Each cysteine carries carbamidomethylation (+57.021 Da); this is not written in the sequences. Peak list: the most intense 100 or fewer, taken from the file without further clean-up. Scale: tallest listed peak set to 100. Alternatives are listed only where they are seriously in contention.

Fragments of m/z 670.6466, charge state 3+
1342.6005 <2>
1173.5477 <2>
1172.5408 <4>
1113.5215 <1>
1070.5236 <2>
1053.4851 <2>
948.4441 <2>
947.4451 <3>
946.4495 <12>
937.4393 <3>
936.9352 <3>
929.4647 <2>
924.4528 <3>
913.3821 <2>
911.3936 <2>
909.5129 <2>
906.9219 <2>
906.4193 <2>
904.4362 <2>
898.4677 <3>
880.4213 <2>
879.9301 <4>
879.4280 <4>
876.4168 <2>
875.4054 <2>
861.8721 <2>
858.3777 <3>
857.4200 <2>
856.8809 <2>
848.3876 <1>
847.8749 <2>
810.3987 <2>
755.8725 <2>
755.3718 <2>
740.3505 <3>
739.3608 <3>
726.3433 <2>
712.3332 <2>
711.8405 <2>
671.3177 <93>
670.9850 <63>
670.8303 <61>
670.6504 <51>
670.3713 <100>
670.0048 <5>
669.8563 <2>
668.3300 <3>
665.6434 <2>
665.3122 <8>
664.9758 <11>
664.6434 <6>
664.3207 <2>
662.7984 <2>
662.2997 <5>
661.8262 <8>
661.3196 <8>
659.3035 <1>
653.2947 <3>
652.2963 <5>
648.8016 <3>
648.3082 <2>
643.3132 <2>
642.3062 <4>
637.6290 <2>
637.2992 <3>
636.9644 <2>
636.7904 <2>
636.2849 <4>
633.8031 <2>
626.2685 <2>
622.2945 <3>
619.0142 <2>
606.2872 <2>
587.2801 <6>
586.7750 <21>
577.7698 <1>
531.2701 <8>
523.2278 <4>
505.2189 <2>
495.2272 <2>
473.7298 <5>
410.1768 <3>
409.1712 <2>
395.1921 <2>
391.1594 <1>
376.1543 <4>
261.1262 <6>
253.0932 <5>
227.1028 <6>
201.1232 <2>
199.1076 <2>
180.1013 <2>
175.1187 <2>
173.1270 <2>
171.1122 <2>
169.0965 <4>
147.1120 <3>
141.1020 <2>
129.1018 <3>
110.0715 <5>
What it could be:
  HDFTSGVNVENAAHPCVR (almost certain, 99%)
Mods: only the fixed ones
Molecular formula: C84H128N28O28S
Theoretical neutral mass: 2008.9174 Da
Precursor mass error: +0.3 ppm
Intensity explained: 44%
Cleavages seen: 13 of 17
Neutral mass: 2008.918 Da
Residues the ladder does not order: F3-T4, G6-V7, P15-V17
Explained peaks: 110.07 immonium H, 175.12 y1, 253.09 b2, 531.27 y4, 633.80 y11^2, 636.28 b12^2, 636.79 b12^2+i, 664.64 p-H2O^3, 664.98 p-NH3^3, 665.31 p-NH3^3+i, 665.64 p-NH3^3+2i, 668.33 y5, 670.65 p^3, 670.99 p^3+i, 671.32 p^3+2i, 711.84 y13^2, 739.36 y6, 755.37 y14^2, 755.87 y14^2+i, 810.40 y7, 858.38 b8, 879.43 y16^2, 879.93 y16^2+i, 924.45 y8, 936.94 y17^2, 937.44 y17^2+i, 1053.49 y9, 1342.60 b13

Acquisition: Sample details: run type: standard. Fragmented using HCD. Origin: chemical peptide synthesis.